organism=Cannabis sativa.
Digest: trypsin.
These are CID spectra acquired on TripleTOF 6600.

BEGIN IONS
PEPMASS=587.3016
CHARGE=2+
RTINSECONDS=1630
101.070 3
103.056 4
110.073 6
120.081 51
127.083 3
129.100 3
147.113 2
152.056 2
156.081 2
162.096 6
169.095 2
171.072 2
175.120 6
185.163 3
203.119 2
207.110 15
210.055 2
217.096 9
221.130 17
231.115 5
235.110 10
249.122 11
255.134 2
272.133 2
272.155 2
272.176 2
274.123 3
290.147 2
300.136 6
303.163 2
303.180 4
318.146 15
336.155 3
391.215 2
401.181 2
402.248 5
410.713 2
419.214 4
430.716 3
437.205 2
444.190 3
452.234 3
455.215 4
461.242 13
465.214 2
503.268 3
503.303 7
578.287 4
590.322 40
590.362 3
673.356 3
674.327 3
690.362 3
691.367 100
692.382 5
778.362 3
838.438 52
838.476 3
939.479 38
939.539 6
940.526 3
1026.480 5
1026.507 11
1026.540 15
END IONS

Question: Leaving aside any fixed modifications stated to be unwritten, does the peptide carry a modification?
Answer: The answer is no.

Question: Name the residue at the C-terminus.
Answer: Arginine (R)

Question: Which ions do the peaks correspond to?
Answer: 691.367: y6 | 838.438: y7 | 120.081: imm F | 590.322: y5 | 939.479: y8 | 221.130: internal TF-CO | 207.110: a2 | 318.146: b3-H2O | 461.242: y8-H2O^2+ | 1026.507: y9 | 249.122: internal TF | 235.110: b2 | 217.096: b2-H2O | 503.303: y4 | 175.120: y1 | 402.248: y3 | 303.180: y2 | 578.287: parent-H2O^2+ | 101.070: imm Q | 336.155: b3 | 673.356: y6-H2O | 410.713: y7-H2O^2+ | 437.205: internal STFT | 465.214: b4-H2O

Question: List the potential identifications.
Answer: FSTFTSTVQR [0.99]

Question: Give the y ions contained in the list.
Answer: y1, y2, y3, y4, y5, y6, y7, y8 and y9.

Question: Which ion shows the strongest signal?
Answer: The ion y6 gives the peak at m/z 691.367; it corresponds to the last 6 residues (TSTVQR), charge 1+.

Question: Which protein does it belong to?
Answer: GH18 domain-containing protein (G4B88_020132, A0A7J6EJC6), residues 78 to 87 (shared; other genes: 5).